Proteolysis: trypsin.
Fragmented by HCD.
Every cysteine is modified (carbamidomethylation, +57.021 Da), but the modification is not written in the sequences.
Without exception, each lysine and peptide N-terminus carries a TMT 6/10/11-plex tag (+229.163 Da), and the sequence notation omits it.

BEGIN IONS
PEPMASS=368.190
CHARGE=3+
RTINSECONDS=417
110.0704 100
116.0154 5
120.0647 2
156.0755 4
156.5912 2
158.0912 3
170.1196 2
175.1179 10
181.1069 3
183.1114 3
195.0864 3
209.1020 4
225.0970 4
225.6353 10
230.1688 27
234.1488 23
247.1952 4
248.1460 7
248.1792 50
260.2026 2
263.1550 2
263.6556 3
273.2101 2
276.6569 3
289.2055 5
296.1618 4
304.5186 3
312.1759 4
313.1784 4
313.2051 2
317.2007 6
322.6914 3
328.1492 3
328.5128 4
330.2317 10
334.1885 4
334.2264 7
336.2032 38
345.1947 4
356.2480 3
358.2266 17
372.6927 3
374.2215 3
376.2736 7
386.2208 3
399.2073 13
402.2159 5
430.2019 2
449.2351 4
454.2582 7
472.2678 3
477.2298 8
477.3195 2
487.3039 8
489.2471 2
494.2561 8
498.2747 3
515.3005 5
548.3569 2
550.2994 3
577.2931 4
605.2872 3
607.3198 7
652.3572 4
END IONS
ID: SCQVSHR [95%]
Formula: C41[13C]4H76N15[15N]O14S | Calculated monoisotopic mass: 1101.5552 Da | Intensity explained: 38% | Bonds covered: 6 of 6 | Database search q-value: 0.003 | Neutral mass: 1101.548 Da
Matched peaks: imm(H) at 110.0704, cleaved tag at 230.1688, y3 at 399.2073, y1 at 175.1179, b2 at 477.2298, b1 at 317.2007, a1 at 289.2055, a2 at 449.2351, y2 at 312.1759, a3 at 577.2931, b3 at 605.2872, y4 at 498.2747, y1-17 at 158.0912, y2^2+ at 156.5912